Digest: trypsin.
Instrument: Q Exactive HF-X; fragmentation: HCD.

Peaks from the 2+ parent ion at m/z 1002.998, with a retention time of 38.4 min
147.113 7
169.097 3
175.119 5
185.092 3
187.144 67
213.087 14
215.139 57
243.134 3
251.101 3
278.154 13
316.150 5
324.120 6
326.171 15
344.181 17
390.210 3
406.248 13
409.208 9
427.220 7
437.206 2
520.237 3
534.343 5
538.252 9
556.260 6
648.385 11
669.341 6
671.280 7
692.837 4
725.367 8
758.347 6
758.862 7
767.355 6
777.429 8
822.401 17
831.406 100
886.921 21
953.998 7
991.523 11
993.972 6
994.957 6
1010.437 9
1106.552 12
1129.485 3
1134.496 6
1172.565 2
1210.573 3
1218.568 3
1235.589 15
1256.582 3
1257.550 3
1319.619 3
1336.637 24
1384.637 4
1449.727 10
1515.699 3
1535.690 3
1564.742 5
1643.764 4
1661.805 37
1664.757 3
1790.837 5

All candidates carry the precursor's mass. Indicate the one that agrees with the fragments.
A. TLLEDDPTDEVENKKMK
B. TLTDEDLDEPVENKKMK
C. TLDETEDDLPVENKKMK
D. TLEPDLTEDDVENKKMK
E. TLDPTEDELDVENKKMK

D: TLEPDLTEDDVENKKMK. Matched b and y ion counts: 9 for A, 9 for B, 9 for C, 21 for D and 11 for E.

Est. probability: 99%
Peaks accounted for: 147.113 y1, 185.092 int(PD-CO), 187.144 a2, 213.087 int(PD), 215.139 b2, 243.134 int(LE), 278.154 y2, 326.171 b3-H2O, 344.181 b3, 406.248 y3, 427.220 int(PDLT), 534.343 y4, 538.252 b5-H2O, 556.260 b5, 648.385 y5, 669.341 b6, 725.367 y12++, 777.429 y6, 822.401 y14-H2O++, 831.406 y14++, 886.921 y15-H2O++, 991.523 y8, 1106.552 y9, 1129.485 b10, 1218.568 y10-NH3, 1235.589 y10, 1319.619 y11-NH3, 1336.637 y11, 1449.727 y12, 1564.742 y13, 1661.805 y14, 1790.837 y15